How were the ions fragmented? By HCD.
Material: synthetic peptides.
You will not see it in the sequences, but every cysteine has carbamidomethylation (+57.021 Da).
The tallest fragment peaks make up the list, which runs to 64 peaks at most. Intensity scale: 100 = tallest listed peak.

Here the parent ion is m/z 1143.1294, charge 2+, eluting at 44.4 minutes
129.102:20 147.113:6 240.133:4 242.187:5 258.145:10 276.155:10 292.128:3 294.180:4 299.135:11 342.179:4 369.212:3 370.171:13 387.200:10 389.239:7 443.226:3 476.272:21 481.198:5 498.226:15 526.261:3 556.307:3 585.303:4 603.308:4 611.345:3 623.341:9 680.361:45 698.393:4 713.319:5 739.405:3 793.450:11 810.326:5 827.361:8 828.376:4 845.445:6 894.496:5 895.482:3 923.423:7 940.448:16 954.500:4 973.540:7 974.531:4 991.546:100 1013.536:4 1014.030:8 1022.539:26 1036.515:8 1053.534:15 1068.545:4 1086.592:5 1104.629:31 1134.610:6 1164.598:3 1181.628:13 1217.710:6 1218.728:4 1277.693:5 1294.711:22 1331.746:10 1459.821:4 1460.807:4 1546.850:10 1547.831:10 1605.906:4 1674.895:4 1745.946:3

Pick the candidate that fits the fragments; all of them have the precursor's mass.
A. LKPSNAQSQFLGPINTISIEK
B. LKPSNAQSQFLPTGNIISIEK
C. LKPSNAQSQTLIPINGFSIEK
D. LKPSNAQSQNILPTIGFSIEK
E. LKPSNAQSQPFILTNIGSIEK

D

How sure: secure
Ions assigned: 147.113 (y1) | 276.155 (y2) | 389.239 (y3) | 476.272 (y4) | 623.341 (y5) | 680.361 (y6) | 793.450 (y7) | 894.496 (y8) | 991.546 (y9) | 1104.629 (y10) | 1217.710 (y11) | 1331.746 (y12) | 1459.821 (y13) | 1546.850 (y14) | 1674.895 (y15) | 1745.946 (y16) | 1022.539 (y19^2) | 1086.592 (y20^2) | 242.187 (b2) | 611.345 (b6) | 739.405 (b7) | 954.500 (b9) | 1068.545 (b10) | 1181.628 (b11) | 1294.711 (b12) | 1605.906 (b15) | 129.102 (y1-H2O) | 258.145 (y2-H2O) | 973.540 (y9-H2O) | 1013.536 (y19-H2O^2) | 1014.030 (y19-NH3^2) | 526.261 (b10-NH3^2) | 1164.598 (b11-NH3) | 1277.693 (b12-NH3) | 1134.610 (p-NH3^2) | 292.128 (int. GFS) | 299.135 (int. PSN) | 369.212 (int. PTIG) | 370.171 (int. PSNA) | 443.226 (int. SQNI)